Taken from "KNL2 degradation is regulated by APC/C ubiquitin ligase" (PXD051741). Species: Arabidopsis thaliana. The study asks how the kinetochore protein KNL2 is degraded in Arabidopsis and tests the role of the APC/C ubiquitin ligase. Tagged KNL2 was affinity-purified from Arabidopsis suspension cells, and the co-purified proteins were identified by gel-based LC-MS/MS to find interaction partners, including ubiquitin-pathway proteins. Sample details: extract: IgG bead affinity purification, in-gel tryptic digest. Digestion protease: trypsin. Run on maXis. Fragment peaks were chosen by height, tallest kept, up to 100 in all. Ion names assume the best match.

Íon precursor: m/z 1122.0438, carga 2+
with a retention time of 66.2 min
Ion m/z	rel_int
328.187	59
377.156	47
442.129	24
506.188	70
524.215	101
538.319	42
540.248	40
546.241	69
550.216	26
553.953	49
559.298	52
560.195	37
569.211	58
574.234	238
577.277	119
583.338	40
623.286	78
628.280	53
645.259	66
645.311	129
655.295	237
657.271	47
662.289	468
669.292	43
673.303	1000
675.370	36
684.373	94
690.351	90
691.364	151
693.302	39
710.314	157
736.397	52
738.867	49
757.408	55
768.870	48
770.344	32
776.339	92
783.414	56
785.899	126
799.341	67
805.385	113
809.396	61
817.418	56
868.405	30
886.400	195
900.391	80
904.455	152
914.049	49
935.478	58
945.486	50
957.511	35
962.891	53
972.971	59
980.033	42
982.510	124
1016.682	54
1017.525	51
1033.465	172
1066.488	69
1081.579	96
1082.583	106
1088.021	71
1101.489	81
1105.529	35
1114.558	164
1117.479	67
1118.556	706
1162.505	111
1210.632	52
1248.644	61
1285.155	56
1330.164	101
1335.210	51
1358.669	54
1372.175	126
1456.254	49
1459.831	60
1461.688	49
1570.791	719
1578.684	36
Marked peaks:
- int. PVLVE, 538.319
- a5, 546.241
- b5, 574.234
- a6, 645.311
- b6-H2O, 655.295
- b6, 673.303
- b7, 770.344
- y14++, 785.899
- y8-H2O, 868.405
- y8, 886.400
- b9, 982.510
- y9, 1033.465
- b10, 1081.579
- b10 isotope, 1082.583
- y10, 1162.505
- b11, 1210.632
- y14, 1570.791
Likeliest peptide: ESDELVPVLVEFPNQAEGDR (highly likely, 90%)
Modifications: none | Elemental formula: C97H151N25O36 | Precursor error: -1.0 ppm | Intensity explained: 40% | Backbone bonds with an ion: 7 of 19 | Observed mass: 2242.073 Da